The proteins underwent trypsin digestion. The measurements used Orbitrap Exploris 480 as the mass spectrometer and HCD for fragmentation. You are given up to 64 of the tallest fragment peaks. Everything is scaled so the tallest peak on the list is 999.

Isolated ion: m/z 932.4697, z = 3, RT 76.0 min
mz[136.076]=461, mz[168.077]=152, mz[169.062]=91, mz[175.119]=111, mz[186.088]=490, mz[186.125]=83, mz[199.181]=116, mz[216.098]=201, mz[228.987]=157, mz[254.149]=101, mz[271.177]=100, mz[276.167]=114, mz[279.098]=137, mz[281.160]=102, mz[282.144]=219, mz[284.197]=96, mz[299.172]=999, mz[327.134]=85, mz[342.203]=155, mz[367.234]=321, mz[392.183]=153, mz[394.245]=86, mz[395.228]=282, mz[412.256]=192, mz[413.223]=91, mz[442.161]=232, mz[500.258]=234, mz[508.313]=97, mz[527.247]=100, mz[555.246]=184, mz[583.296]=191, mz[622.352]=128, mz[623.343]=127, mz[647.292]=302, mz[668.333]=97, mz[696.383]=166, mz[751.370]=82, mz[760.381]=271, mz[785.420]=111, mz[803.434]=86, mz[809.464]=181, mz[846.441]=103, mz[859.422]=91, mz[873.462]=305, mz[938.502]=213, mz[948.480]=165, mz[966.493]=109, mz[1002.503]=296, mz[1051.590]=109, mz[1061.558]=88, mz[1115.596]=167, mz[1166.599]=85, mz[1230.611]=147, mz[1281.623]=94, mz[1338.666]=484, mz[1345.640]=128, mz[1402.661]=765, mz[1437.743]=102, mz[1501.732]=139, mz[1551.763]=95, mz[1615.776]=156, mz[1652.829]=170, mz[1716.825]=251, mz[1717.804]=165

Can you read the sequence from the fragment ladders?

The neutral mass is 2794.387 Da for the 3+ precursor at m/z 932.4697.

y ladder, read from the C-terminal end, beginning with water plus a proton (19.018):
y1 175.119: +156.101 = R
y2 276.167: +101.048 = T
y3 413.223: +137.056 = H
y4 500.258: +87.035 = S
y5 647.292: +147.034 = M(+15.99)
y6 760.381: +113.089 = L/I
y7 873.462: +113.081 = L/I
y8 1002.503: +129.041 = E
y9 1115.596: +113.093 = L/I
y10 1230.611: +115.015 = D
y11 1345.640: +115.029 = D
y12 1402.661: +57.021 = G
y13 1501.732: +99.071 = V
y14 1615.776: +114.044 = N
y15 1716.825: +101.049 = T
From: last y ion; to: whole peptide (MH+); difference: 1078.57 = a gap (residues unknown)

For the b series, read from the N-terminus and start from a proton (1.007):
b2 186.088: +185.081 = possibly A + N, or G + Q
b3 299.172: +113.084 = L/I
b4 412.256: +113.084 = L/I
b(n) 803.434: +391.178 = a gap (residues unknown)
b(n) 966.493: +163.059 = Y

Joining the ladders at b 966.493 and y 1716.825: 113.08 = L/I

Combined: <gap 185.081>LL<gap 391.178>YLTNVGDDLELLM[Oxidation]SHTR. These steps give only the mass of each gap. L = Leu or Ile.

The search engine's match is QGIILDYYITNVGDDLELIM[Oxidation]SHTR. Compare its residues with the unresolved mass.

The gap of 185.081 is QG, calculated 185.080.
The gap of 391.178 is LDY, calculated 391.174.
Whole peptide: calculated 2794.385 Da, measured 2794.387.

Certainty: secure, 99%
Fragment ions: 136.076 is immonium Y; 168.077 is b2-H2O; 169.062 is b2-NH3; 175.119 is y1; 186.088 is b2; 216.098 is int(TN); 271.177 is a3; 276.167 is y2; 279.098 is int(DY); 281.160 is b3-H2O; 282.144 is b3-NH3; 284.197 is int(GII); 299.172 is b3; 327.134 is int(YY); 342.203 is int(ILD); 392.183 is int(LDY); 394.245 is b4-H2O; 395.228 is b4-NH3; 412.256 is b4; 413.223 is y3; 442.161 is int(DYY); 500.258 is y4; 508.313 is b5-NH3; 555.246 is int(LDYY); 583.296 is y5-CH4SO; 622.352 is b6-H2O; 623.343 is b6-NH3; 647.292 is y5; 696.383 is y6-CH4SO; 751.370 is y13 2+; 760.381 is y6; 785.420 is b7-H2O; 803.434 is b7; 809.464 is y7-CH4SO; 873.462 is y7; 938.502 is a8; 948.480 is b8-H2O; 966.493 is b8; 1002.503 is y8; 1051.590 is y9-CH4SO; 1061.558 is b9-H2O; 1115.596 is y9; 1230.611 is y10; 1338.666 is y12-CH4SO; 1345.640 is y11; 1402.661 is y12; 1437.743 is y13-CH4SO; 1501.732 is y13; 1615.776 is y14; 1652.829 is y15-CH4SO; 1716.825 is y15